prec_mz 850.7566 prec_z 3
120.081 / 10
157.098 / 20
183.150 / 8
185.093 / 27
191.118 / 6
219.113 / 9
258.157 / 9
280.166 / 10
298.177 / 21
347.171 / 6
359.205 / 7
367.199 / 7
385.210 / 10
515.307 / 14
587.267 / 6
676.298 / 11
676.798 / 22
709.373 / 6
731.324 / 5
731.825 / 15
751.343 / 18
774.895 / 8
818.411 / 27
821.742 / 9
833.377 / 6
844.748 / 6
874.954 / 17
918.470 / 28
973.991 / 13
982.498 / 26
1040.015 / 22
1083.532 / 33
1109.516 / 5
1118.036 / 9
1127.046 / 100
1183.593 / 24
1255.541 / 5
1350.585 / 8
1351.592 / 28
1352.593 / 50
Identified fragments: [(1127.046, "y21 2+"), (1083.532, "y20 2+"), (918.470, "y17 2+"), (818.411, "y15 2+"), (185.093, "b2"), (982.498, "y18 2+"), (1183.593, "y22 2+"), (1040.015, "y19 2+"), (298.177, "b3"), (157.098, "a2"), (874.954, "y16 2+"), (515.307, "y4"), (973.991, "y18-NH3 2+"), (280.166, "b3-H2O"), (385.210, "b4"), (258.157, "y4 2+"), (821.742, "y23 3+"), (1118.036, "y21-H2O 2+"), (774.895, "y14 2+"), (367.199, "b4-H2O"), (359.205, "y3"), (844.748, "precursor-H2O 3+"), (709.373, "y13 2+"), (587.267, "b6")]
Call: SPISSDQSLSMTSNTILSADRPSR (very high)
Calculated mass: 2549.2391 Da | Precursor mass error: +3.5 ppm | Explained intensity: 68% | Cleavages seen: 13 of 23 | Protein: Mediator of RNA polymerase II transcription subunit 1 (MED1, Q15648)

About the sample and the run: The sample was taken from Homo sapiens. Proteins were proteolysed with trypsin. The peptide ions were fragmented by HCD.